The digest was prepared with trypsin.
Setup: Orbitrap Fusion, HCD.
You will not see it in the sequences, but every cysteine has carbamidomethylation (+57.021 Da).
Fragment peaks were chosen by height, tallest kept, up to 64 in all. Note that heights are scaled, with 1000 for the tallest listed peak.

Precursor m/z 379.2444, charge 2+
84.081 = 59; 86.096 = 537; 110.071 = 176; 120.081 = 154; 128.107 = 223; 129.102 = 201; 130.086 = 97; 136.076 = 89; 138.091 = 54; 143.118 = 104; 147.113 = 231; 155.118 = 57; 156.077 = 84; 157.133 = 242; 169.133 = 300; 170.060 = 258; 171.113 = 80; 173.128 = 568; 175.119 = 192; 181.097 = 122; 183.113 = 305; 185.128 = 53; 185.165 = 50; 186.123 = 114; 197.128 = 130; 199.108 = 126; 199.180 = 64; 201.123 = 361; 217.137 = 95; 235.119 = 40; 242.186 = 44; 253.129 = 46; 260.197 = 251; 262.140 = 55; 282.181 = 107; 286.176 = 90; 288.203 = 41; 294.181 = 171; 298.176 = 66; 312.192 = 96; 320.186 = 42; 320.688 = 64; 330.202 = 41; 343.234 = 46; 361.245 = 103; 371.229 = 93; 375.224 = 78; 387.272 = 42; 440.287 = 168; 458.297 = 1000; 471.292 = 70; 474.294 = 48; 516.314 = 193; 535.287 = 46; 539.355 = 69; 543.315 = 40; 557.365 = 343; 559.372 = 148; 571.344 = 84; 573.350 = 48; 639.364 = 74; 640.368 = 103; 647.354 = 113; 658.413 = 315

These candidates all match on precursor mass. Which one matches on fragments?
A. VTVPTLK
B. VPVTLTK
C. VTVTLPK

Best fit: A
b and y ion matches: 7 for A, 4 for B and 5 for C.

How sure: 99%
Ions assigned: K-NH3 immonium (84.081) | L/I immonium (86.096) | y1-H2O (129.102) | y1-NH3 (130.086) | y1 (147.113) | internal-VP-CO (169.133) | internal-PT-CO (171.113) | a2 (173.128) | internal-PT-H2O (181.097) | b2-H2O (183.113) | internal-VP (197.128) | internal-PT (199.108) | b2 (201.123) | y2-H2O (242.186) | y2 (260.197) | b3-H2O (282.181) | internal-PTL-H2O (294.181) | internal-TVP (298.176) | internal-PTL (312.192) | y3-H2O (343.234) | y3 (361.245) | y4-H2O (440.287) | y4 (458.297) | y5-H2O (539.355) | y5 (557.365) | y6 (658.413)